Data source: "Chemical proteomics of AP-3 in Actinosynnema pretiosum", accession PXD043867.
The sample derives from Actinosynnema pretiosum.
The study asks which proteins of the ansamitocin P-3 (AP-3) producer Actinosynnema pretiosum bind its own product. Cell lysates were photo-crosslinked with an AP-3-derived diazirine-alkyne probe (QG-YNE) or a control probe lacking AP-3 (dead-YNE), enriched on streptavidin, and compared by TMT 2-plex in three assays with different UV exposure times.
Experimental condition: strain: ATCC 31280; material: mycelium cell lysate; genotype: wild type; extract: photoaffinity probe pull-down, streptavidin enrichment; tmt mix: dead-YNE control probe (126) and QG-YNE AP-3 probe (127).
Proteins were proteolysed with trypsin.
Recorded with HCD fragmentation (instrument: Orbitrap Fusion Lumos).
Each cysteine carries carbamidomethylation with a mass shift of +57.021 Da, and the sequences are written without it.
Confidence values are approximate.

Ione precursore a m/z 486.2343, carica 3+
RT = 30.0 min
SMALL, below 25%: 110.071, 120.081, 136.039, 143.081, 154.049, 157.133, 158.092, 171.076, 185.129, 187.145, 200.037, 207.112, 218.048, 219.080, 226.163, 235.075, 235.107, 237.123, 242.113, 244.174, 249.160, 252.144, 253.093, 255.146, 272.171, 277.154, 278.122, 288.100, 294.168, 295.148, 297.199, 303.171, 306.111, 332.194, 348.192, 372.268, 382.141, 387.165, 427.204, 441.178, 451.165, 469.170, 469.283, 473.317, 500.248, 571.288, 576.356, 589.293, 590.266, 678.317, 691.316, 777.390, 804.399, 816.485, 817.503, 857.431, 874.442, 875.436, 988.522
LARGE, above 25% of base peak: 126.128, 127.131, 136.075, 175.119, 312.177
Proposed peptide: SM[+15.9949]AYLALTYDHR (secure, 99%)
PTMs: oxidation on M2
Formula: C64H97N17O20S
Monoisotopic mass: 1455.6816 Da
Cleavages seen: 10 of 11
Observed mass: 1455.681 Da
Residues the ladder does not order: S1-M2
What each peak is:
110.071: immonium H
136.075: immonium Y
157.133: internal-LA-CO
158.092: y1-NH3
171.076: b2-CH4SO
175.119: y1
185.129: internal-LA
207.112: internal-AY-CO
219.080: internal-M[+15.9949]A
235.075: b2
235.107: internal-AY
242.113: b3-CH4SO
249.160: internal-YL-CO
253.093: internal-DH
277.154: internal-YL
288.100: b3-H2O
294.168: y2-H2O
295.148: y2-NH3
306.111: b3
312.177: y2
348.192: internal-AYL
382.141: internal-M[+15.9949]AY
427.204: y3
441.178: a4
451.165: b4-H2O
469.170: b4
590.266: y4
691.316: y5
804.399: y6
857.431: y7-H2O
875.436: y7
988.522: y8